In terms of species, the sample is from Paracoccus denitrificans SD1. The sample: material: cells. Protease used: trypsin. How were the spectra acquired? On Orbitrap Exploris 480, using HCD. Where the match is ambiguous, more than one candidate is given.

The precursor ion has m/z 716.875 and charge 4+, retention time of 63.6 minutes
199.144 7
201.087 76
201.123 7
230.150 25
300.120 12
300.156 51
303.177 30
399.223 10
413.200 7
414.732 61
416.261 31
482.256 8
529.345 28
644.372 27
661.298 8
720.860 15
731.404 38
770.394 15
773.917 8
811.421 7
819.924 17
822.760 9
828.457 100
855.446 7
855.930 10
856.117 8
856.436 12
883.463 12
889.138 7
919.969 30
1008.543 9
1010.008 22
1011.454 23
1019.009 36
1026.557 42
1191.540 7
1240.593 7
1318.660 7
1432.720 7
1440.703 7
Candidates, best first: {"AEVVSITKPGAEIHNYEPTPSDLIGAR": "firm, 99%"}
Bonds covered: 12 of 26; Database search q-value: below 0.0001; Species: Paracoccus denitrificans; Neutral mass: 2863.471 Da
Ion assignments: 199.14 -> int(VV) | 201.09 -> b2 | 201.12 -> int(SI) | 230.15 -> int(TK) | 300.12 -> int(PSD) | 300.16 -> b3 | 303.18 -> y3 | 399.22 -> b4 | 413.20 -> int(PSDL) | 414.73 -> y8²⁺ | 416.26 -> y4 | 529.35 -> y5 | 644.37 -> y6 | 731.40 -> y7 | 773.92 -> b15²⁺ | 822.76 -> y23³⁺ | 828.46 -> y8 | 855.45 -> b16²⁺ | 919.97 -> b17²⁺ | 1008.54 -> y10-H2O | 1010.01 -> b19-H2O²⁺ | 1019.01 -> b19²⁺ | 1026.56 -> y10 | 1318.66 -> y12